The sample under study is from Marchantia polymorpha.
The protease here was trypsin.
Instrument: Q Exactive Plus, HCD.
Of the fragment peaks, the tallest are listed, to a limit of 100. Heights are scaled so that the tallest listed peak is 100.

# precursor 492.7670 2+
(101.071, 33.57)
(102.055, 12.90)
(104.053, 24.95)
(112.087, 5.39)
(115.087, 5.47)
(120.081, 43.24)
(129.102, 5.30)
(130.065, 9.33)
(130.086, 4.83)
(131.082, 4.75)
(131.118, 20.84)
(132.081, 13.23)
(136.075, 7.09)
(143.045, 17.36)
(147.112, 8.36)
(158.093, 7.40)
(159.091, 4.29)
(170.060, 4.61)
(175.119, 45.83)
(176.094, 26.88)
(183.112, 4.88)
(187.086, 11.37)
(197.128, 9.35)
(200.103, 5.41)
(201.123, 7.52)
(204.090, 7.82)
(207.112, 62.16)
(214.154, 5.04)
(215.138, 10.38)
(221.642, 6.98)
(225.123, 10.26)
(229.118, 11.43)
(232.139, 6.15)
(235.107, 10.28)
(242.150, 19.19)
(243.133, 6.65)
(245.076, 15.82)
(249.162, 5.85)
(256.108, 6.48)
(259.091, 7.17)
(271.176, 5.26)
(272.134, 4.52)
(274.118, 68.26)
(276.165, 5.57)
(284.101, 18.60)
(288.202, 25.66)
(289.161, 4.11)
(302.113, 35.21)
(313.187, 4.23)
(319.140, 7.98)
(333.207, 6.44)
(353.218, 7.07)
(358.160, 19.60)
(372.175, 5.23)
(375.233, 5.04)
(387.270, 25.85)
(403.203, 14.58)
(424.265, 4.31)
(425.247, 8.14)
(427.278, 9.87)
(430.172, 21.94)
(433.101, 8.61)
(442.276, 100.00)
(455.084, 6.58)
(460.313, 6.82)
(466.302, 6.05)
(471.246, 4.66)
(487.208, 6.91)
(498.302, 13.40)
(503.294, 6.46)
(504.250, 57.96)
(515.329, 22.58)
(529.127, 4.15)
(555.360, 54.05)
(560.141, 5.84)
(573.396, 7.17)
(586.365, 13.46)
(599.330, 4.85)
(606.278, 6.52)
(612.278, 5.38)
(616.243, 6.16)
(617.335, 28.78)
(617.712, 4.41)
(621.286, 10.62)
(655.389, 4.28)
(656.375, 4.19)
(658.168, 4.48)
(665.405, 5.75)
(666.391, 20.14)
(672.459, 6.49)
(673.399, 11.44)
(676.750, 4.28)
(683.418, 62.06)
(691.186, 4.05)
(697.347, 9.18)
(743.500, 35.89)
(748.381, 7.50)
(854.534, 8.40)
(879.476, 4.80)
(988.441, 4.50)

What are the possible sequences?
#1 DWQLPLGR 0.98

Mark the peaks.
y4 = 442.28, a2 = 274.12, y6 = 683.42, y5 = 555.36, y1 = 175.12, b2 = 302.11, imm. Q = 101.07, b3 = 430.17, y6-NH3 = 666.39, b2-H2O = 284.10, y4-NH3 = 425.25, y1-NH3 = 158.09, y4++ = 221.64, y2 = 232.14, imm. R-NH3 = 112.09, y4-H2O = 424.27, imm. W = 159.09

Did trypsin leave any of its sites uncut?
No missed sites.